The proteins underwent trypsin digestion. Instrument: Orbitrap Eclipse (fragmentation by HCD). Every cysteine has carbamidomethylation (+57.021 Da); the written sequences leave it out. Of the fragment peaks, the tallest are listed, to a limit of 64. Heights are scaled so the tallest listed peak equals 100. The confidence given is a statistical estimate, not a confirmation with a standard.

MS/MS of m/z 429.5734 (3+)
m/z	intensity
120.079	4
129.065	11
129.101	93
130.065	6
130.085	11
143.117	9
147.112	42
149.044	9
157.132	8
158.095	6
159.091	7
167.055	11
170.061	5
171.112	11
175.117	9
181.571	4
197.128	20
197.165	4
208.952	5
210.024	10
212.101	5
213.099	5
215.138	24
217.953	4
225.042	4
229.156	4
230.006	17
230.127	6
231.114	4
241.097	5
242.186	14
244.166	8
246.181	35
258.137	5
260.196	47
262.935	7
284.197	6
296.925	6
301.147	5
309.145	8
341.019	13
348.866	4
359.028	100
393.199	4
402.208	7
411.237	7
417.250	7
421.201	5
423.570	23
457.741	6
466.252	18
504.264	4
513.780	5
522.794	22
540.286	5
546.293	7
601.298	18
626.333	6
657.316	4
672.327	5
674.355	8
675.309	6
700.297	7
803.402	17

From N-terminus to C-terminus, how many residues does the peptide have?
10 residues in total.

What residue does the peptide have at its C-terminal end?
K, that is, lysine.

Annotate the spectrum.
147.112,y1
417.250,y3
546.293,y4
674.355,y5
803.402,y6
402.208,y6^2
466.252,y7^2
522.794,y8^2
348.866,y8^3
129.101,y1-H2O
130.085,y1-NH3
393.199,y6-H2O^2
457.741,y7-NH3^2
513.780,y8-H2O^2
215.138,a2
423.570,precursor-H2O^3

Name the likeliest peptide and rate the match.
EILKEQENRK
P(correct): 0.99